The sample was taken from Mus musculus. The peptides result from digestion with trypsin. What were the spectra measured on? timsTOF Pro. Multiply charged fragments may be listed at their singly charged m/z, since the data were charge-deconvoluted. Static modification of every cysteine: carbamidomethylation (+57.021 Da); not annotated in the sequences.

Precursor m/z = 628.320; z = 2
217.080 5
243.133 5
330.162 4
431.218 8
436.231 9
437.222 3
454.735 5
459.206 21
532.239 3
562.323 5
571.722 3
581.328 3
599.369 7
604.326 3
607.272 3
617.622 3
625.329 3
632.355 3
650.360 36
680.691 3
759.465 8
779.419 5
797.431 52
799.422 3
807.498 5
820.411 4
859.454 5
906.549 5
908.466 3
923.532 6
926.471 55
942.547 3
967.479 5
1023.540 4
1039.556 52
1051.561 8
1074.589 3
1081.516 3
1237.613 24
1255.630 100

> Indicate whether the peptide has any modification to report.
Yes (hydroxyisobutyrylation on K6).

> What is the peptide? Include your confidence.
SELEFK[hydroxyisobutyryl]FNR (0.90)

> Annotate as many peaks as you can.
1255.630 parent; 926.471 y6; 1039.556 y7; 797.431 y5; 650.360 y4; 459.206 b4; 436.231 y3; 967.479 b7; 217.080 b2; 243.133 internal EL; 454.735 y6-H2O^2; 820.411 b6; 330.162 b3; 908.466 y6-H2O; 1081.516 b8

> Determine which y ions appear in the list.
y3, y4, y5, y6 and y7.

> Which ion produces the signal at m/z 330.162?
The annotation at m/z 330.162 is b3, which stands for the first 3 residues (SEL), charge 1+.